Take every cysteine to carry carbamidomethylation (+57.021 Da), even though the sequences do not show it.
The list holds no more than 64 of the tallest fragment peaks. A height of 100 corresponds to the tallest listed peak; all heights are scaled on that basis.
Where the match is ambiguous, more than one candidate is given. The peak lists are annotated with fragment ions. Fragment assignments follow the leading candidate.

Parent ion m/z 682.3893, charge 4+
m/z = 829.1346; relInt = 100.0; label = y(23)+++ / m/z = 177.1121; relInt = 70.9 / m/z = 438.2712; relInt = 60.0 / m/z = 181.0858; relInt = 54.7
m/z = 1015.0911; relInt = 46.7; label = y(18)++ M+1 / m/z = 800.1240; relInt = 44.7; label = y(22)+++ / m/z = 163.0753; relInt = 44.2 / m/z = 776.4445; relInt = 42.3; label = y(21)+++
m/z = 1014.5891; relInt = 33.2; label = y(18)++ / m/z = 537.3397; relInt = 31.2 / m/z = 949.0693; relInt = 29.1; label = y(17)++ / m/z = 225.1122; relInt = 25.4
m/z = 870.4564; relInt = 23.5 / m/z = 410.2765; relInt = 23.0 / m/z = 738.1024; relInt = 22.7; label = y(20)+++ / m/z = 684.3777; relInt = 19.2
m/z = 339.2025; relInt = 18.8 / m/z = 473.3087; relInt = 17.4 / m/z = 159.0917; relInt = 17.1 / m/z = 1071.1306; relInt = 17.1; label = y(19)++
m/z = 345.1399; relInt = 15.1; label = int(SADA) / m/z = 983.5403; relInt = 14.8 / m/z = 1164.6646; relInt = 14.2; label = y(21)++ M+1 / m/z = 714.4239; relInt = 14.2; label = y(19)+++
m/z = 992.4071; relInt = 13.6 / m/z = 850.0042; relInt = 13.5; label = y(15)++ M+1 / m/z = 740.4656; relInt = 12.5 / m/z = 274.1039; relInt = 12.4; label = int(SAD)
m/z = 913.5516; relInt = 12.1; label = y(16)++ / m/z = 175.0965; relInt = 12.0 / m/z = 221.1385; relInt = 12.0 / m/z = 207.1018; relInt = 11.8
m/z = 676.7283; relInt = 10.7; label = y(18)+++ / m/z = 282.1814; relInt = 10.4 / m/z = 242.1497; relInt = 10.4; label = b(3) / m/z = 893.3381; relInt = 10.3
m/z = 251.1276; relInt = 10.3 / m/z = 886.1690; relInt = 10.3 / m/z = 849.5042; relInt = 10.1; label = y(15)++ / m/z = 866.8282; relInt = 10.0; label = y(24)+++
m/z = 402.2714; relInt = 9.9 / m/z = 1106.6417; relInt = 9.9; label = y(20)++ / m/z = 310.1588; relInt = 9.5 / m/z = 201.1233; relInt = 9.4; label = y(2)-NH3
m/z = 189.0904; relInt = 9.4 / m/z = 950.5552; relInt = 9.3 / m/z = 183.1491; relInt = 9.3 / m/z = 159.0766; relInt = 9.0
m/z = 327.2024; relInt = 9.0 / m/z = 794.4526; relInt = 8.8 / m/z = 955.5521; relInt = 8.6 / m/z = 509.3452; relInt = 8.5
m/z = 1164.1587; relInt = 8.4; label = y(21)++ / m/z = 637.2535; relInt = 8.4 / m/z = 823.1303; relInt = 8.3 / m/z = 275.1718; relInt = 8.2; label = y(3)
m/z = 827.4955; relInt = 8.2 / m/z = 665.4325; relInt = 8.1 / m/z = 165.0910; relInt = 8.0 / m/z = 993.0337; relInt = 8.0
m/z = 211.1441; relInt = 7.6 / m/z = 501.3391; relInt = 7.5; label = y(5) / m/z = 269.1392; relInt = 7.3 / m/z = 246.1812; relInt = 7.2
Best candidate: AGISADALMAKISIQNRRTLDLIGAK
Conf.: 90%
Modifications: none
Chemical formula: C117H208N36O36S
Error: +0.3 ppm
Bond coverage: 12 of 25
Observed mass: 2725.528 Da
Residues whose order the peaks leave open: A1-G2, I12-D21, G24-K26

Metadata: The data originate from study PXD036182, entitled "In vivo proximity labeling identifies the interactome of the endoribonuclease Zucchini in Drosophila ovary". The sample derives from Drosophila melanogaster. Conditions of this sample: material: ovary; extract: streptavidin-enriched biotinylated peptides. Protein digestion was performed with trypsin. Instrument and fragmentation method: Orbitrap Eclipse, HCD.